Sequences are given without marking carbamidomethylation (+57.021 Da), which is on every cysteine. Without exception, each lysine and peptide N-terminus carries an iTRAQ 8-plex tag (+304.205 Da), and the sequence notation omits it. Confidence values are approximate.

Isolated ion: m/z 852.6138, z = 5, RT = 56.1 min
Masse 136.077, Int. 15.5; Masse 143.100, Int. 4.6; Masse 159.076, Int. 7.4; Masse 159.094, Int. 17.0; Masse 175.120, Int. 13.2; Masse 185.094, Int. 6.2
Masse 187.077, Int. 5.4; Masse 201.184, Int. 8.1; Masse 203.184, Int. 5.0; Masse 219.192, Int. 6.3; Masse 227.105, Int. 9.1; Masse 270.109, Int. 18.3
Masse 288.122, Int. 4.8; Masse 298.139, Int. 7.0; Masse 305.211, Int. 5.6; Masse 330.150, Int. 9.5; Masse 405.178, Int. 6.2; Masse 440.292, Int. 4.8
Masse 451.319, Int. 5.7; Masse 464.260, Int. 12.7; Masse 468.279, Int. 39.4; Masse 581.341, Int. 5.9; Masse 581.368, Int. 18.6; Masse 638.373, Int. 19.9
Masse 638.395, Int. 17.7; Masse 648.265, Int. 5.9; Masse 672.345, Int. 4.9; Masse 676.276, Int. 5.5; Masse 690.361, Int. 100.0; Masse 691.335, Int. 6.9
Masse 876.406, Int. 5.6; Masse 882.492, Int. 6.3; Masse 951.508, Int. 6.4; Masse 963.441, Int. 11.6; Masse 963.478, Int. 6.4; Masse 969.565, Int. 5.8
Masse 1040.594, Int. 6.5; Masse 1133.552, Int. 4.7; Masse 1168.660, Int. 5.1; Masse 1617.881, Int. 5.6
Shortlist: {"YLGPFSAQTPSYLTGEFPGDYGWDTAGLSADPEAFAR": "90%"}
Mods: only the fixed ones
Chemical formula: C189[13C]7H276N45[15N]O61
Calculated monoisotopic mass: 4258.0114 Da
Error: +5.0 ppm
Share of listed intensity explained: 68%
Bonds covered: 10 of 36
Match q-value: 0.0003
Neutral mass: 4258.033 Da
Order not shown by the fragments: P4-F5, S6-A26, G27-L28, A30-D31, P32-E33, A34-A36
Ions assigned: y6 at 690.361 | b1 at 468.279 | b3 at 638.373 | b2 at 581.368 | internal PGD at 270.109 | immonium W at 159.094 | immonium Y at 136.077 | y1 at 175.120 | y4 at 464.260 | y9 at 963.441 | internal SA at 159.076 | internal PEA at 298.139 | b6-H2O at 951.508 | b5 at 882.492 | whole tag at 305.211 | y8 at 876.406 | y6-H2O at 672.345 | y11 at 1133.552

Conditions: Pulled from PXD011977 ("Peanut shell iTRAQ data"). Material from Arachis hypogaea was analysed. The sample: run type: fraction series; material: shell; extract: high-pH reversed-phase peptide fraction; itraq channels: mixed treatment conditions. Proteins were subjected to digestion with trypsin. The instrument in this experiment was TripleTOF 5600.